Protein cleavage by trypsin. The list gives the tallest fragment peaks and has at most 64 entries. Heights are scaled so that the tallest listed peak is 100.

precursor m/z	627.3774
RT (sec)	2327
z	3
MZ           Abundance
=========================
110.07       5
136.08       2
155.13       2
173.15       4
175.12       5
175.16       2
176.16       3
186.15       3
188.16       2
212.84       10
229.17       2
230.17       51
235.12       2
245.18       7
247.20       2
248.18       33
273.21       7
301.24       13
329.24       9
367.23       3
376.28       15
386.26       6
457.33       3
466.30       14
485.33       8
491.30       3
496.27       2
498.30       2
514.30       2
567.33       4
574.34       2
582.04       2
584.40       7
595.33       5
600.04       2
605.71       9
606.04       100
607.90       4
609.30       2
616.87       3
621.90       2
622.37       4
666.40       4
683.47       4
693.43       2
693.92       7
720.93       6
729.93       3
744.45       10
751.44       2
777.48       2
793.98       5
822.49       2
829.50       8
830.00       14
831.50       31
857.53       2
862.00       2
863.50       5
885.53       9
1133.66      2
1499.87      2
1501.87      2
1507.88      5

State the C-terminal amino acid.
The residue is lysine (K).

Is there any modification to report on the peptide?
Yes. The peptide carries the following: a TMT 6/10/11-plex tag on the N-terminus, a TMT 6/10/11-plex tag on K8, oxidation on M9 and a TMT 6/10/11-plex tag on K11.

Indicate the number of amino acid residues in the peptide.
It contains 11 residues.

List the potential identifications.
[TMT6plex]-VGVVVSDK[TMT6plex]M[Oxidation]DK[TMT6plex]
ID confidence: near certain

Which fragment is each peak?
intact tag 230.17
a1 301.24
b1 329.24
y1 376.28
b2 386.26
a3 457.33
y4-CH4SO^2+ 466.30
b3 485.33
y2 491.30
y4^2+ 498.30
y3-CH4SO 574.34
b4 584.40
parent-CH4SO^3+ 606.04
b8^2+ 621.90
b5 683.47
a7 857.53
b7 885.53
y6-CH4SO 1133.66

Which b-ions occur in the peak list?
b1, b2, b3, b4, b5, b7 and b8.

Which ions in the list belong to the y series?
y1, y2 and y4.

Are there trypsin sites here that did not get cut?
1 (after K8).